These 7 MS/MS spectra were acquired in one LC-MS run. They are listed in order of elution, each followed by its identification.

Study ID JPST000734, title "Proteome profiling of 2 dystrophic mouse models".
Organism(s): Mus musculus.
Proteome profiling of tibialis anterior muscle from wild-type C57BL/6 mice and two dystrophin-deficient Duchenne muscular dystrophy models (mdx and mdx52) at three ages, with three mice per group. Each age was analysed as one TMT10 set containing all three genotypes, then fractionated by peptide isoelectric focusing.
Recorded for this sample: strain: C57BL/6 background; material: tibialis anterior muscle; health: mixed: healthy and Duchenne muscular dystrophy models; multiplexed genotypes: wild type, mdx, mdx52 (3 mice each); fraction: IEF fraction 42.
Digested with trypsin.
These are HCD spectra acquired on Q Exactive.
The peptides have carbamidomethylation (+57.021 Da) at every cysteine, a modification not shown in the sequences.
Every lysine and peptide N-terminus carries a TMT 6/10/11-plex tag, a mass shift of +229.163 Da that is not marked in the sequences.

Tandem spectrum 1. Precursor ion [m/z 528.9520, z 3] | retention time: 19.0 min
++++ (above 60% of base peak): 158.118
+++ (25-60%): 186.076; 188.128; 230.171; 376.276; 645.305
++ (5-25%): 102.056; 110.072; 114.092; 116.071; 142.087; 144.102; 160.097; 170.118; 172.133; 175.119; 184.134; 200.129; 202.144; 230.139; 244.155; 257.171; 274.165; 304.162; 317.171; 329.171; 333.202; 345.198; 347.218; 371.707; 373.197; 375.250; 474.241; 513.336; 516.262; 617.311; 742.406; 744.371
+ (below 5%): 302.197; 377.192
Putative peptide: DGNEVVGGDHK
ID confidence: almost certain
Calculated mass: 1583.8309 Da
Matched intensity: 37%
Observed mass: 1583.834 Da
Fragment assignments: E immonium = 102.06; H immonium = 110.07; intact tag = 230.17; y2(2+) = 257.17; b1 = 345.20; y5(2+) = 371.71; y1 = 376.28; y2 = 513.34; b3 = 516.26; a4 = 617.31; b4 = 645.31; y5 = 742.41; b5 = 744.37

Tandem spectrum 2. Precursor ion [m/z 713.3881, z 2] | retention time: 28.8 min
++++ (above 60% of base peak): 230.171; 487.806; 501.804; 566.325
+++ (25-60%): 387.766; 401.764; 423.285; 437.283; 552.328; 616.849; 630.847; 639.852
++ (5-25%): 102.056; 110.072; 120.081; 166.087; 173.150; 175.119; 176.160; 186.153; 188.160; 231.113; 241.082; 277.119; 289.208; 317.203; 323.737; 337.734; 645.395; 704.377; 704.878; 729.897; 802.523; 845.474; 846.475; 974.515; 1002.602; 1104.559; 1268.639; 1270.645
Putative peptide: SKQAEEEF
ID confidence: almost certain
Calculated mass: 1424.7553 Da
Matched intensity: 48%
Observed mass: 1424.762 Da
Fragment assignments: E immonium = 102.06; F immonium = 120.08; y1 = 166.09; intact tag = 230.17; y2-H2O = 277.12; a1 = 289.21; b1 = 317.20; b4(2+) = 437.28; b5(2+) = 501.80; b6(2+) = 566.33; b7(2+) = 630.85; precursor-H2O(2+) = 704.38; precursor-NH3(2+) = 704.88; b3 = 802.52; b5 = 1002.60

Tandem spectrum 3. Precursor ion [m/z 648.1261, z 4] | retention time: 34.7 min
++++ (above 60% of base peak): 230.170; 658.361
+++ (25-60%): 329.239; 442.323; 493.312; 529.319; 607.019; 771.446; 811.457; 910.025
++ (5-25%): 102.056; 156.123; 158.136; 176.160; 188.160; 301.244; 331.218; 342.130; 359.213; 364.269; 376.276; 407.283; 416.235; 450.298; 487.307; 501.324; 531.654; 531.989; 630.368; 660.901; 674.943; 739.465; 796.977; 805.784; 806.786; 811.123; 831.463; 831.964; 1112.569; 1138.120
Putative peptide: EGLELPEDEEEKKK
ID confidence: almost certain
Calculated mass: 2588.4720 Da
Matched intensity: 72%
Observed mass: 2588.475 Da
Fragment assignments: E immonium = 102.06; intact tag = 230.17; a1 = 331.22; int. PED = 342.13; b1 = 359.21; y3(3+) = 364.27; y1 = 376.28; y4(3+) = 407.28; b2 = 416.24; y5(3+) = 450.30; int. EK = 487.31; y6(3+) = 493.31; a3 = 501.32; b3 = 529.32; y7(3+) = 531.65; y7(3+) iso1 = 531.99; y9(3+) = 607.02; a4 = 630.37; b4 = 658.36; y5(2+) = 674.94; y6(2+) = 739.47; b5 = 771.45; y7(2+) = 796.98; y9(2+) = 910.03; b8 = 1112.57

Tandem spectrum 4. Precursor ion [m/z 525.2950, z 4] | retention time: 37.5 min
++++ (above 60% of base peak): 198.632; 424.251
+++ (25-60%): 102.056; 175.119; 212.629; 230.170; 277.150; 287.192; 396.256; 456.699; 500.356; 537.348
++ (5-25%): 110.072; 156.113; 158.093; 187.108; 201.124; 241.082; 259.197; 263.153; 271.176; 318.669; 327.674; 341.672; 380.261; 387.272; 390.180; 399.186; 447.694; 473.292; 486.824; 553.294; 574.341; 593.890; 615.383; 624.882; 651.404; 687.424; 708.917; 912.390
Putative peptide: GHEEDDITKDIVLR
ID confidence: almost certain
Calculated mass: 2097.1472 Da
Matched intensity: 76%
Observed mass: 2097.151 Da
Fragment assignments: E immonium = 102.06; H immonium = 110.07; y1-NH3 = 158.09; y1 = 175.12; b2(2+) = 212.63; intact tag = 230.17; a1 = 259.20; y2-NH3 = 271.18; b3(2+) = 277.15; b1 = 287.19; b4(2+) = 341.67; y3 = 387.27; b5-H2O(2+) = 390.18; b5(2+) = 399.19; b2 = 424.25; b6-H2O(2+) = 447.69; b6(2+) = 456.70; int. KD = 473.29; y6(2+) = 486.82; y4 = 500.36; y7(2+) = 537.35; b3 = 553.29; int. TKD = 574.34; y8(2+) = 593.89; y5 = 615.38; y9(2+) = 651.40; int. DITK = 687.42; y10(2+) = 708.92; b6 = 912.39

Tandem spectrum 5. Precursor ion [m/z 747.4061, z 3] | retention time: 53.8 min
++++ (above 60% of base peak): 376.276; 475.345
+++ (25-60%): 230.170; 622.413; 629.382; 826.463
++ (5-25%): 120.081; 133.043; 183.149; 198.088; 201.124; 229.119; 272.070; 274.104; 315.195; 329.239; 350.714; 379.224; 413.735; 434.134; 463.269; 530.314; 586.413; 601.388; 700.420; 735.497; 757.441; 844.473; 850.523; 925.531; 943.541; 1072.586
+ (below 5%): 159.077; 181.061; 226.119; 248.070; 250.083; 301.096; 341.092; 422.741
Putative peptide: VSNVAGSVECSADLFVK
ID confidence: almost certain
Calculated mass: 2239.1924 Da
Matched intensity: 83%
Observed mass: 2239.196 Da
Fragment assignments: F immonium = 120.08; C(cam) immonium = 133.04; int. SA = 159.08; int. VE-CO = 201.12; int. VE = 229.12; intact tag = 230.17; int. CS = 248.07; int. SAD = 274.10; b1 = 329.24; y1 = 376.28; int. CSAD = 434.13; y2 = 475.35; b3 = 530.31; a4 = 601.39; y3 = 622.41; b4 = 629.38; b5 = 700.42; y4 = 735.50; b6 = 757.44; b7-H2O = 826.46; b7 = 844.47; y5 = 850.52; b8-H2O = 925.53; b8 = 943.54; b9 = 1072.59

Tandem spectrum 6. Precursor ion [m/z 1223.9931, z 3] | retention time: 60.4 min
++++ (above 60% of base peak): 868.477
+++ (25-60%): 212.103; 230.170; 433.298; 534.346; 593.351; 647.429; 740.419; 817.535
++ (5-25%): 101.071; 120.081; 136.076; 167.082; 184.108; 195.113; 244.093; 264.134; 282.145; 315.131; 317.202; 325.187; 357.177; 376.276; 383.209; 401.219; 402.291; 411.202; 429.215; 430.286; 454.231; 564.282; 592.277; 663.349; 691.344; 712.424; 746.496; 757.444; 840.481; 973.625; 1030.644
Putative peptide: SIYFQPPSFYVSAQDLPNIENGGVAVLTGK
ID confidence: highly likely
Calculated mass: 3668.9496 Da
Matched intensity: 92%
Observed mass: 3668.957 Da
Fragment assignments: Q immonium = 101.07; F immonium = 120.08; Y immonium = 136.08; int. PN-CO = 184.11; int. PP = 195.11; int. PN = 212.10; intact tag = 230.17; int. QD = 244.09; int. PPS-H2O = 264.13; int. PPS = 282.15; int. AQD = 315.13; b1 = 317.20; int. LPN = 325.19; int. QDL = 357.18; y1 = 376.28; a2 = 402.29; int. PPSF = 429.22; b2 = 430.29; y2 = 433.30; int. QDLP = 454.23; y3 = 534.35; int. PPSFY = 592.28; b3 = 593.35; y4 = 647.43; int. PPSFYV = 691.34; a4 = 712.42; b4 = 740.42; y5 = 746.50; y6 = 817.54; a5 = 840.48; b5 = 868.48; y8 = 973.63; y9 = 1030.64

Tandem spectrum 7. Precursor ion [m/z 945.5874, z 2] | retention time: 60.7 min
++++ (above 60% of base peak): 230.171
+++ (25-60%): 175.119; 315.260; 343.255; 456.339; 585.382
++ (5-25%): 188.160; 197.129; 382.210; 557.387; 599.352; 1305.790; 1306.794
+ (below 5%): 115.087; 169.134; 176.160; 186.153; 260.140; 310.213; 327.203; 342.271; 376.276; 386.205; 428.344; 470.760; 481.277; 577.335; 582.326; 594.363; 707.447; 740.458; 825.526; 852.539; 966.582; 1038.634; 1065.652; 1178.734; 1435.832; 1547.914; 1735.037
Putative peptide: ILEPGLNVLIPVLDR
ID confidence: almost certain
Calculated mass: 1889.1553 Da
Matched intensity: 90%
Observed mass: 1889.160 Da
Fragment assignments: int. PV-CO = 169.13; y1 = 175.12; int. PV = 197.13; intact tag = 230.17; int. IPV = 310.21; a1 = 315.26; int. LNV = 327.20; b1 = 343.26; int. PGLN = 382.21; y3-NH3 = 386.21; a2 = 428.34; b2 = 456.34; int. PGLNV = 481.28; a3 = 557.39; y5-NH3 = 582.33; b3 = 585.38; int. PGLNVL = 594.36; y5 = 599.35; y7 = 825.53; b6 = 852.54; b7 = 966.58; y9 = 1038.63; b8 = 1065.65; b9 = 1178.73; y12 = 1305.79; y12 iso1 = 1306.79; y14 = 1547.91